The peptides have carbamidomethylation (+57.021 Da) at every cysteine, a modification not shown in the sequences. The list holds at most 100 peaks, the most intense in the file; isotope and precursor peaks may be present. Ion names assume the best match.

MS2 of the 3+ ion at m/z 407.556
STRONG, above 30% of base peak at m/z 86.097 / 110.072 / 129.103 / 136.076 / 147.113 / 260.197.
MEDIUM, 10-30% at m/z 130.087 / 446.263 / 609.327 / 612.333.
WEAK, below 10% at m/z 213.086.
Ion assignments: 147.113 y1, 260.197 y2, 446.263 y4, 609.327 y5, 612.333 b6, 129.103 y1-H2O, 130.087 y1-NH3, 213.086 PD internal, 86.097 immonium L/I, 136.076 immonium Y
Candidate: LKASPDYADIK, 0.90
PTMs: none | Chemical formula: C55H89N13O18 | Matched intensity: 93% | Cleavages seen: 4 of 10 | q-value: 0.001 | Order taken from the database: L1-D6, A8-D9

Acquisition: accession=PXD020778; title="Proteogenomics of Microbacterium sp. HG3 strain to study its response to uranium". The sample was obtained from Microbacterium sp. The protein sample was treated with trypsin for digestion. Recorded on Q Exactive HF.